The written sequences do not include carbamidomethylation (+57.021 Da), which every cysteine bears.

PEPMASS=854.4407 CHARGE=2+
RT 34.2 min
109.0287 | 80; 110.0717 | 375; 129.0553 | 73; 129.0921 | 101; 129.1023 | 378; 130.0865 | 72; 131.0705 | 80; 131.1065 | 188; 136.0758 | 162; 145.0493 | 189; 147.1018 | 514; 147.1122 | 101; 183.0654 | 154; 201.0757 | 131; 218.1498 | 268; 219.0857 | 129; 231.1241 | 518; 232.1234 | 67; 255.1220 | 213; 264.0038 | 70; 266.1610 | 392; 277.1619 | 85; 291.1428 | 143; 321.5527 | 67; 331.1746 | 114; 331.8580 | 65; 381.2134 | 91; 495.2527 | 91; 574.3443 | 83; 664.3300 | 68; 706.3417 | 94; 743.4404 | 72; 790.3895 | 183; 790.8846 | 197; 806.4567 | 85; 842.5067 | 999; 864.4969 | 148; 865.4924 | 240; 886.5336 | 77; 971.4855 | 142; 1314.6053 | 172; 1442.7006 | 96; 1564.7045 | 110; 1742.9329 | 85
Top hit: KHKDEVAYLENYAK
Confidence in the match: 0.99
Mods: none
Monoisotopic mass: 1706.8628 Da
Precursor mass error: +2.4 ppm
Bonds covered: 8 of 13
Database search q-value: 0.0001
Protein match: 28 kDa inner dynein arm light chain, axonemal (IDA4, Q39604)
Protein positions: 215-228
Precursor neutral mass: 1706.867 Da
Annotated peaks:
y1 147.11
y2 218.15
y3 381.21
y4 495.25
y11 1314.61
y12 1442.70
y13 2+ 790.39
b2 266.16
b8 971.49
b11 2+ 664.33
y1-H2O 129.10
y1-NH3 130.09
immonium H 110.07
immonium Y 136.08
y13 2+ M+1 790.88

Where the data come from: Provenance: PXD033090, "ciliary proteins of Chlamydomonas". The analysed material came from Chlamydomonas reinhardtii. Cilia isolated by pH shock deciliation and sucrose gradient; RIPA lysis, acetone precipitation, reduction/alkylation, trypsin digestion in SDC; nano-LC C18 (EASY-nLC1200) on Q Exactive HF-X, DDA top 20 HCD; label-free quantification. Sample details: strain: 21gr (CC-1690, mt+); genotype: wild type; material: cilia. Protease used: trypsin. These are HCD spectra.